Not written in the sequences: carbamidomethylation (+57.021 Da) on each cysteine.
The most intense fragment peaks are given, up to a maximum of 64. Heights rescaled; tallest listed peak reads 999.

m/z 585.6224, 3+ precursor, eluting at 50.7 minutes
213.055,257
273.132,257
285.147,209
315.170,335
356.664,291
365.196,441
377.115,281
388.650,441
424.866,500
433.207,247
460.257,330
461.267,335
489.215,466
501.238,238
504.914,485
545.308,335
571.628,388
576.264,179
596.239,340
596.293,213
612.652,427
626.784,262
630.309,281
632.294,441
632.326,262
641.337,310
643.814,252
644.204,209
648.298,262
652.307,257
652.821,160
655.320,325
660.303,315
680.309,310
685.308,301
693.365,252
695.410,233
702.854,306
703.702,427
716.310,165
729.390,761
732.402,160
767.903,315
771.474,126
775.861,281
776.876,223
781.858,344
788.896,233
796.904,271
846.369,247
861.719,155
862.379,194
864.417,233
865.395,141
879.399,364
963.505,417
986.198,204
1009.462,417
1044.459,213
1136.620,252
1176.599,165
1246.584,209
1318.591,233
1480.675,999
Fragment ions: y4 = 461.27; y6 = 632.33; y7 = 729.39; y7++ = 365.20; y10 = 1176.60; y11++ = 652.82; b7 = 879.40; y3-H2O = 315.17; y11-H2O++ = 643.81; y12-H2O++ = 693.37; b4-H2O = 433.21; b7-NH3 = 862.38
Possible peptides:
- YSTVQNWFPGNKEGK | 0.90
Mods: none | Chemical formula: C80H115N21O24 | Theoretical neutral mass: 1753.8424 Da | Mass error: +1.7 ppm | Intensity explained: 19% | Bond coverage: 6 of 14 | Precursor neutral mass: 1753.845 Da | Residues the ladder does not order: Y1-V4, N6-W7, G10-N11, K12-K15

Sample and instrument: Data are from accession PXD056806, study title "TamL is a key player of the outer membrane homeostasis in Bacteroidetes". Source species: Flavobacterium johnsoniae. Conditions of this sample: medium: CYE medium. Protease used: trypsin. Instrument: timsTOF Pro.